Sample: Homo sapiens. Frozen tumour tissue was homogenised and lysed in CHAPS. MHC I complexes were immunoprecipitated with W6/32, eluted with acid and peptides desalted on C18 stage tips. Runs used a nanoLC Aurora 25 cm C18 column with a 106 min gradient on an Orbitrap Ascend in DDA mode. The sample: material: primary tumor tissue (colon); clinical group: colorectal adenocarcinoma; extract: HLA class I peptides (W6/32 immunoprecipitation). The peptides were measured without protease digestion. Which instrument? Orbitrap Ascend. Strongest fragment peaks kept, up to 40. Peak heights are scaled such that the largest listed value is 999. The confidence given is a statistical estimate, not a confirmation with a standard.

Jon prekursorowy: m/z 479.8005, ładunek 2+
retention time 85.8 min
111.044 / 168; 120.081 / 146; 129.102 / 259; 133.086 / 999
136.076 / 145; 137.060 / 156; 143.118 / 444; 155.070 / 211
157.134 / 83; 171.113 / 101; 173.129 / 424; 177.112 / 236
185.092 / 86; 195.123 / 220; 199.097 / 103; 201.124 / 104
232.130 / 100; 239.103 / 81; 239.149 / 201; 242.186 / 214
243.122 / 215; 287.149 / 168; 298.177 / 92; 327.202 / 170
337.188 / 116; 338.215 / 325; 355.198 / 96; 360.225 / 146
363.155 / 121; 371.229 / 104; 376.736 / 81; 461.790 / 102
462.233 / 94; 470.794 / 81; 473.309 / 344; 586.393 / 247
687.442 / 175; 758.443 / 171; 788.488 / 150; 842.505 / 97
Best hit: GLTTILKNV [firm, 99%]
Modifications: none
Calculated monoisotopic mass: 957.5859 Da
Protein's organism: Homo sapiens
Measured neutral mass: 957.586 Da
Fragment assignments:
m/z 232.130: y2
m/z 360.225: y3
m/z 473.309: y4
m/z 586.393: y5
m/z 687.442: y6
m/z 788.488: y7
m/z 171.113: b2
m/z 355.198: b4-H2O
m/z 143.118: a2
m/z 470.794: parent-H2O^2